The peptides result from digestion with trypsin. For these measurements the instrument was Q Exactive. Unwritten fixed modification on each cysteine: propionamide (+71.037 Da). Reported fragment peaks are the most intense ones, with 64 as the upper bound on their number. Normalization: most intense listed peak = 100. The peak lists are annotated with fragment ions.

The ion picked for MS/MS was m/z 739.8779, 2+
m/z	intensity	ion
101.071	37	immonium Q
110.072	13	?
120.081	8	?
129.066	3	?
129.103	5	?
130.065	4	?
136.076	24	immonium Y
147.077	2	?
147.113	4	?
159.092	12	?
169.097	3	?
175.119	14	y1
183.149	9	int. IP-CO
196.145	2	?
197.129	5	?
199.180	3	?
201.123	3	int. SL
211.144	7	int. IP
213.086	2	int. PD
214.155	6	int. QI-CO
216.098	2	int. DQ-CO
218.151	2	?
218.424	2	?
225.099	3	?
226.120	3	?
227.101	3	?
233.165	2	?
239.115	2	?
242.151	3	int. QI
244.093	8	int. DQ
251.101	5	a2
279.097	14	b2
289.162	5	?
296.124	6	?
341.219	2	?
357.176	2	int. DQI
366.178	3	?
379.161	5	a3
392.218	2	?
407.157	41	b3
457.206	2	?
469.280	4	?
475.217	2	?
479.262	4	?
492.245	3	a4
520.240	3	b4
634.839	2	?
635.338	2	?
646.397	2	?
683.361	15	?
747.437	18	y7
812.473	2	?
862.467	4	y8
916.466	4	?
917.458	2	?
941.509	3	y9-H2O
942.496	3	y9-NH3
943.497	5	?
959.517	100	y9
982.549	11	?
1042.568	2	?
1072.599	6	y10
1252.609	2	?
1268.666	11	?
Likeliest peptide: YDQIPDTSSLAIR
Confidence: 0.99
Theoretical neutral mass: 1477.7413 Da
Mass error: -0.0 ppm
Share of listed intensity explained: 65%
Bonds covered: 6 of 12
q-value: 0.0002
Neutral mass: 1477.741 Da
Order not fixed by the main ion series: Y1-D2, T7-I12